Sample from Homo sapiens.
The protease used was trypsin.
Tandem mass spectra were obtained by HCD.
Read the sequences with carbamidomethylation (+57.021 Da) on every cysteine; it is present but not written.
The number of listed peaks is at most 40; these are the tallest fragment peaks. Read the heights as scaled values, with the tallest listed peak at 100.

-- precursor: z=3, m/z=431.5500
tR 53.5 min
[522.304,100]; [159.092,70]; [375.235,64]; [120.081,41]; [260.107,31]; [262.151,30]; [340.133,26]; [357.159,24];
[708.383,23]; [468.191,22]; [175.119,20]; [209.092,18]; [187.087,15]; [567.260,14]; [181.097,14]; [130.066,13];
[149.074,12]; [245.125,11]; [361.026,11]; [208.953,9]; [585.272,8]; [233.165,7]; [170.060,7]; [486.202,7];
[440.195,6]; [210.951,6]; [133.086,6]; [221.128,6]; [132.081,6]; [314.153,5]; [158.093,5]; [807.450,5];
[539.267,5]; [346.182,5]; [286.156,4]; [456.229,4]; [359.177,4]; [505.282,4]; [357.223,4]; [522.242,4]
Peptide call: EPMQVWFLSR 90%
Chemical formula: C60H89N15O15S | Bond coverage: 6 of 9 | Protein's organism: Homo sapiens | Observed mass: 1291.628 Da | Residues whose order the peaks leave open: E1-Q4
Assignments:
| m/z | ion |
|---|---|
| 120.081 | Imm-F |
| 158.093 | y1-17 |
| 159.092 | Imm-W |
| 175.119 | y1 |
| 209.092 | b2-18 |
| 245.125 | y2-17 |
| 260.107 | internal MQ |
| 262.151 | y2 |
| 286.156 | internal VW |
| 340.133 | b3-18 |
| 346.182 | y5-17^2 |
| 357.159 | internal PMQ |
| 357.223 | y3-18 |
| 359.177 | internal MQV |
| 375.235 | y3 |
| 456.229 | internal PMQV |
| 468.191 | b4-18 |
| 486.202 | b4 |
| 505.282 | y4-17 |
| 522.304 | y4 |
| 567.260 | b5-18 |
| 585.272 | b5 |
| 708.383 | y5 |
| 807.450 | y6 |